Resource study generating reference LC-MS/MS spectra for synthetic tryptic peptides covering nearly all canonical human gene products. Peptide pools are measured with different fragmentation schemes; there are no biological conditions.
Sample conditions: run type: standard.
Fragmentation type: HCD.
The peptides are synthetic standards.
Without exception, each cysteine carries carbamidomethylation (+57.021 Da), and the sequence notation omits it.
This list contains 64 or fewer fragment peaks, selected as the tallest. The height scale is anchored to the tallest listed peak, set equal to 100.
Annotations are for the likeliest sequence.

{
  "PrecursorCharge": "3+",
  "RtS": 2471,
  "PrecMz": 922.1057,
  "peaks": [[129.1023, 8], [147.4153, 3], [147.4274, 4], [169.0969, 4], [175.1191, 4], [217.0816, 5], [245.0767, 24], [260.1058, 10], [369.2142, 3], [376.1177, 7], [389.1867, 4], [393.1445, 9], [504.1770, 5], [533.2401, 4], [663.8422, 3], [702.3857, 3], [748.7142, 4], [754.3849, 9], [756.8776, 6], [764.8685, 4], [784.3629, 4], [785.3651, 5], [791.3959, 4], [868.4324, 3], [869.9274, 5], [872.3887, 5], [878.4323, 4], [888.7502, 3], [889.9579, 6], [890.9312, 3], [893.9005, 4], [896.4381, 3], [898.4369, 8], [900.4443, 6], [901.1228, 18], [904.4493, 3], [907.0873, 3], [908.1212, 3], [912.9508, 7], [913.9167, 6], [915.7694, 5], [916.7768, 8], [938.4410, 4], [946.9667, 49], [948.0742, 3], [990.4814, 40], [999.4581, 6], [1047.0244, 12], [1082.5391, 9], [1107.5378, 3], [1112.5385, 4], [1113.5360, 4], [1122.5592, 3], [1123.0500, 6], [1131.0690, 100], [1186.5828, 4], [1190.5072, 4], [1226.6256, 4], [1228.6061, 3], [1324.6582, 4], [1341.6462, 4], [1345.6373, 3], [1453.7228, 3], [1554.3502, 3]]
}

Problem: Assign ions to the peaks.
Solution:
- y20++, 1131.0690
- y16++, 946.9667
- y17++, 990.4814
- b2, 245.0767
- y18++, 1047.0244
- internal MQ, 260.1058
- y19++, 1082.5391
- y15++, 898.4369
- b3, 376.1177
- y12++, 756.8776
- b4, 504.1770
- y14++, 869.9274
- b8, 872.3887
- a2, 217.0816
- y1, 175.1191
- y21-NH3++, 1186.5828
- internal PA, 169.0969
- y11++, 663.8422
- y20-NH3++, 1122.5592
- internal PALS, 369.2142

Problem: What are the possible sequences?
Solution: DEMQPALSPGPEWPEQERAEQLAR
Probability: 99%

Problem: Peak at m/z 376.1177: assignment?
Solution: The peak at m/z 376.1177 is assigned to b3, which represents the first 3 residues (DEM), charge 1+.